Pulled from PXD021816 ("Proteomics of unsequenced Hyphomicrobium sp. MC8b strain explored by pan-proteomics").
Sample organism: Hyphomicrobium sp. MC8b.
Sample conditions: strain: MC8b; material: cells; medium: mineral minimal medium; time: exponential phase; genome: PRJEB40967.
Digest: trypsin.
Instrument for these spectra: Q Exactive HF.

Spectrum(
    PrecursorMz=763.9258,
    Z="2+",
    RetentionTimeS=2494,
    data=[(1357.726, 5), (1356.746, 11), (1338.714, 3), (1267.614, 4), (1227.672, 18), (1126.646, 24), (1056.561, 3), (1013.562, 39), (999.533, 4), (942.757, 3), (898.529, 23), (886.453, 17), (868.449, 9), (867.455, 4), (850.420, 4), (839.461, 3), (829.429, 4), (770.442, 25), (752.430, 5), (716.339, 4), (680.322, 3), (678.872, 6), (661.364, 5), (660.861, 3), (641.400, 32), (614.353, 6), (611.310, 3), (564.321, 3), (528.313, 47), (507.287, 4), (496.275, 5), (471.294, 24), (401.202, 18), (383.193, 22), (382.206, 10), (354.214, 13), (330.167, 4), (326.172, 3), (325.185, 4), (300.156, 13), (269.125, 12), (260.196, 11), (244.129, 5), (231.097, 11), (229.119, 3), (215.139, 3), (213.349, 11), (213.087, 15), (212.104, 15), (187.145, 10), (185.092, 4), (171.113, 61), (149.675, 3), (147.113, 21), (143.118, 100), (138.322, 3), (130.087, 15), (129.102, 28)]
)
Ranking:
1. AVETLDKQ[+0.9840]IGPNIK | 70%
2. AVETLDKQ[+0.9840]IGPNLK | 30%
Neutral mass: 1525.837 Da
Assigned peaks, taking the likeliest candidate: [(147.113, "y1"), (260.196, "y2"), (471.294, "y4"), (528.313, "y5"), (641.400, "y6"), (770.442, "y7"), (898.529, "y8"), (1013.562, "y9"), (507.287, "y9²⁺"), (1126.646, "y10"), (614.353, "y11²⁺"), (1356.746, "y12"), (678.872, "y12²⁺"), (171.113, "b2"), (300.156, "b3"), (401.202, "b4"), (886.453, "b8"), (999.533, "b9"), (1056.561, "b10"), (129.102, "y1-H2O"), (130.087, "y1-NH3"), (1338.714, "y12-H2O"), (383.193, "b4-H2O"), (496.275, "b5-H2O"), (611.310, "b6-H2O"), (868.449, "b8-H2O"), (143.118, "a2"), (187.145, "internal TL-CO"), (212.104, "internal PN"), (213.087, "internal ET-H2O"), (215.139, "internal TL"), (229.119, "internal VE"), (231.097, "internal ET"), (244.129, "internal DK"), (269.125, "internal GPN"), (325.185, "internal PNI"), (330.167, "internal VET"), (382.206, "internal IGPN")]